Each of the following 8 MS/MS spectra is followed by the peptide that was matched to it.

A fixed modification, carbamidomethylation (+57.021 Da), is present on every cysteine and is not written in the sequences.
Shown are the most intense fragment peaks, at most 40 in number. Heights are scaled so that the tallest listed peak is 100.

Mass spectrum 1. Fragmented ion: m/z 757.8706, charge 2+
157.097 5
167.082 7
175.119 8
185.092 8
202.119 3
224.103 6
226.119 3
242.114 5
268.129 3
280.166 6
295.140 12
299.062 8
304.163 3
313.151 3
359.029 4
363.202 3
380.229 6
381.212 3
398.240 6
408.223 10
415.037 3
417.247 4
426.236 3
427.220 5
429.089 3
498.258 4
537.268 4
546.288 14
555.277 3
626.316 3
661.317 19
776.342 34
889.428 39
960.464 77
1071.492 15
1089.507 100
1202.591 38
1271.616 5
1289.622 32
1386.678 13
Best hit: AGPSLEAIDDEIER (confidence 99%)
Modified residues: none
Chemical formula: C63H103N17O26
Monoisotopic mass: 1513.7260 Da
Fragment annotation: 157.10 = PS-CO internal, 167.08 = PS-H2O internal, 175.12 = y1+, 185.09 = PS internal, 224.10 = GPS-H2O internal, 226.12 = b3+, 242.11 = GPS internal, 295.14 = b4-H2O+, 304.16 = y2+, 313.15 = b4+, 398.24 = a5+, 408.22 = b5-H2O+, 417.25 = y3+, 426.24 = b5+, 427.22 = PSLE internal, 498.26 = PSLEA internal, 537.27 = b6-H2O+, 546.29 = y4+, 555.28 = b6+, 626.32 = b7+, 661.32 = y5+, 776.34 = y6+, 889.43 = y7+, 960.46 = y8+, 1071.49 = y9-H2O+, 1089.51 = y9+, 1202.59 = y10+, 1271.62 = y11-H2O+, 1289.62 = y11+, 1386.68 = y12+

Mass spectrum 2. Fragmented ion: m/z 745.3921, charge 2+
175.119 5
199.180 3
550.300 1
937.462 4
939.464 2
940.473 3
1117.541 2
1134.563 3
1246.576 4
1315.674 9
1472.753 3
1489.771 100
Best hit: IIEANRNEIFDR (confidence 90%)
Modified residues: none
Chemical formula: C64H104N20O21
Monoisotopic mass: 1488.7685 Da
Fragment annotation: 175.12 = y1+, 199.18 = a2+, 550.30 = y4+, 940.47 = b8+, 1117.54 = y9-NH3+, 1134.56 = y9+, 1246.58 = y10-NH3+, 1315.67 = b11+, 1489.77 = precursor+

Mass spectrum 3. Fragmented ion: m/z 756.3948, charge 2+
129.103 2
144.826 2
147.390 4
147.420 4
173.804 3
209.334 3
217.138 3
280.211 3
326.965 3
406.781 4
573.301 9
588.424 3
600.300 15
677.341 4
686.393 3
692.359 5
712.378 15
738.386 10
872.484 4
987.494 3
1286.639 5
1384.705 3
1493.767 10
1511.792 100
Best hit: KPGQNDSVLPETAR (confidence 90%)
Modified residues: none
Chemical formula: C63H106N20O23
Monoisotopic mass: 1510.7740 Da
Fragment annotation: 573.30 = y5+, 686.39 = y6+, 692.36 = y13++, 872.48 = y8+, 987.49 = y9+, 1286.64 = y12+, 1511.79 = precursor+

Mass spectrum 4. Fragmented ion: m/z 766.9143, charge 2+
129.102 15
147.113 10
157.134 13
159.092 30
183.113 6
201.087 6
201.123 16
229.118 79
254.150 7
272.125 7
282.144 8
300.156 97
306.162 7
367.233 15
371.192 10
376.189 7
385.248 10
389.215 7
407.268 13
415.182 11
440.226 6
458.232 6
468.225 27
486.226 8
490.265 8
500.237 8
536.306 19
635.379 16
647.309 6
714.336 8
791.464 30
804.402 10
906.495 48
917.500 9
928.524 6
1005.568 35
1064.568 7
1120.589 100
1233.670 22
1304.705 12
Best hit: LDAIDVDGVVEFIK (confidence 99%)
Modified residues: none
Chemical formula: C70H113N15O23
Monoisotopic mass: 1531.8134 Da
Fragment annotation: 129.10 = y1-H2O+, 147.11 = y1+, 201.12 = a2+, 229.12 = b2+, 272.13 = VDG internal, 282.14 = b3-H2O+, 300.16 = b3+, 371.19 = VDGV internal, 376.19 = VEF internal, 407.27 = y3+, 415.18 = DAID internal, 536.31 = y4+, 635.38 = y5+, 791.46 = y7+, 906.50 = y8+, 1005.57 = y9+, 1120.59 = y10+, 1233.67 = y11+, 1304.71 = y12+

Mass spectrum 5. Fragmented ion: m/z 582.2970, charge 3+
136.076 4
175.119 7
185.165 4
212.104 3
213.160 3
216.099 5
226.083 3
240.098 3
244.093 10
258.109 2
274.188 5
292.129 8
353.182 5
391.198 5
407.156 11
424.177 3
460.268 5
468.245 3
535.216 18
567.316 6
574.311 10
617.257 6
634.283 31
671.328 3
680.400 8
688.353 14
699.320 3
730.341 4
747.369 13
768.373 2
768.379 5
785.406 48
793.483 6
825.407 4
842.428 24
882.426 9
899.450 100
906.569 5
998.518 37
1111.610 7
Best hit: NEYQVLVGGPNNWVR (confidence 99%)
Modified residues: none
Chemical formula: C78H117N23O23
Monoisotopic mass: 1743.8693 Da
Fragment annotation: 136.08 = imm. Y, 175.12 = y1+, 185.17 = VL-CO internal, 212.10 = PN internal, 213.16 = VL internal, 216.10 = a2+, 226.08 = b2-H2O+, 244.09 = b2+, 274.19 = y2+, 292.13 = YQ internal, 391.20 = YQV internal, 407.16 = b3+, 460.27 = y3+, 535.22 = b4+, 574.31 = y4+, 617.26 = b5-NH3+, 634.28 = b5+, 671.33 = y5-NH3+, 688.35 = y5+, 730.34 = b6-NH3+, 747.37 = b6+, 768.38 = y6-NH3+, 785.41 = y6+, 825.41 = y7-NH3+, 842.43 = y7+, 882.43 = y8-NH3+, 899.45 = y8+, 998.52 = y9+, 1111.61 = y10+

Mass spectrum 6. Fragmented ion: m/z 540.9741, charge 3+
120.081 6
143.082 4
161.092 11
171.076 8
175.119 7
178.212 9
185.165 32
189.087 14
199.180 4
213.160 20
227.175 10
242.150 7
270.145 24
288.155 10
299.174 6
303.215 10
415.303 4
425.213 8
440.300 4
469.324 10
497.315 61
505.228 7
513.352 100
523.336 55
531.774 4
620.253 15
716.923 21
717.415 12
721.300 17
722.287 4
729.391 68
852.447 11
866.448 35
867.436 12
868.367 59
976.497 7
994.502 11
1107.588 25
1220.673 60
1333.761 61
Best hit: STVILLQHPAEEKR (confidence 99%)
Modified residues: none
Chemical formula: C71H121N21O22
Monoisotopic mass: 1619.8995 Da
Fragment annotation: 161.09 = a2+, 171.08 = b2-H2O+, 175.12 = y1+, 185.17 = VI-CO internal, 189.09 = b2+, 199.18 = IL-CO internal, 213.16 = VI internal, 227.18 = IL internal, 242.15 = LQ internal, 270.15 = b3-H2O+, 288.16 = b3+, 303.22 = y2+, 425.21 = y7-NH3++, 716.92 = y12++, 729.39 = y6+, 866.45 = y7+, 976.50 = y8-H2O+, 994.50 = y8+, 1107.59 = y9+, 1220.67 = y10+, 1333.76 = y11+

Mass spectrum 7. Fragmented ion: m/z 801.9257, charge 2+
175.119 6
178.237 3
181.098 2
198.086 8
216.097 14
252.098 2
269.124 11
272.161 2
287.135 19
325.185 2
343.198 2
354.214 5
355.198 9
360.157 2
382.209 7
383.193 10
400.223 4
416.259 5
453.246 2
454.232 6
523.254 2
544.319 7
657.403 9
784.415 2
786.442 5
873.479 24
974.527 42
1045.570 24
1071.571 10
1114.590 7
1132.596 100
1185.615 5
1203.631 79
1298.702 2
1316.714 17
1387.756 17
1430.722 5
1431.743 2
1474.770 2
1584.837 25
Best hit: QSALASATSELQQLR (confidence 99%)
Modified residues: none
Chemical formula: C66H115N21O25
Monoisotopic mass: 1601.8373 Da
Fragment annotation: 175.12 = y1+, 198.09 = b2-H2O+, 216.10 = b2+, 269.12 = b3-H2O+, 272.16 = SAL internal, 287.14 = b3+, 343.20 = SALA internal, 382.21 = b4-H2O+, 383.19 = b4-NH3+, 400.22 = b4+, 416.26 = y3+, 453.25 = b5-H2O+, 454.23 = b5-NH3+, 544.32 = y4+, 657.40 = y5+, 786.44 = y6+, 873.48 = y7+, 974.53 = y8+, 1045.57 = y9+, 1114.59 = y10-H2O+, 1132.60 = y10+, 1185.62 = y11-H2O+, 1203.63 = y11+, 1298.70 = y12-H2O+, 1316.71 = y12+, 1387.76 = y13+, 1474.77 = y14+

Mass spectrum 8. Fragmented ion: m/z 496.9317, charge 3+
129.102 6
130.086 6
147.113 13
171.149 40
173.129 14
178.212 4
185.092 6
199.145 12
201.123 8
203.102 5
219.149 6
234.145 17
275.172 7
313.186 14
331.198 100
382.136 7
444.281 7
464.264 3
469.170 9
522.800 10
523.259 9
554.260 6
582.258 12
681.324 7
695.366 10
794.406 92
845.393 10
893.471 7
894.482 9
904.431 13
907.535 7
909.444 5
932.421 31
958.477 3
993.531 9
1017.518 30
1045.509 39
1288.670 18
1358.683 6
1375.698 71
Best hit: LSDEHLVNHIPSK (confidence 99%)
Modified residues: none
Chemical formula: C65H105N19O21
Monoisotopic mass: 1487.7732 Da
Fragment annotation: 129.10 = y1-H2O+, 130.09 = y1-NH3+, 147.11 = y1+, 173.13 = a2+, 185.09 = PS internal, 201.12 = b2+, 234.15 = y2+, 313.19 = y3-H2O+, 331.20 = y3+, 382.14 = DEH internal, 444.28 = y4+, 464.26 = HLVN internal, 469.17 = SDEH internal, 522.80 = y9++, 523.26 = b9++, 554.26 = a5+, 582.26 = b5+, 794.41 = b7+, 907.54 = y8+, 1017.52 = a9+, 1045.51 = b9+, 1288.67 = y11+, 1358.68 = y12-NH3+, 1375.70 = y12+

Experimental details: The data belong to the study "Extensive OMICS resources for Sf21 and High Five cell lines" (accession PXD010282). Species in the dataset: Spodoptera frugiperda and Trichoplusia ni. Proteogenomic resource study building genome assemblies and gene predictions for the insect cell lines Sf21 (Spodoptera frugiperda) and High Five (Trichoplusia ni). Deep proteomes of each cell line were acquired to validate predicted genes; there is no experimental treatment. Digestion of the proteins employed trypsin. Processing: isotope clusters collapsed and converted to charge 1; other peaks left as measured.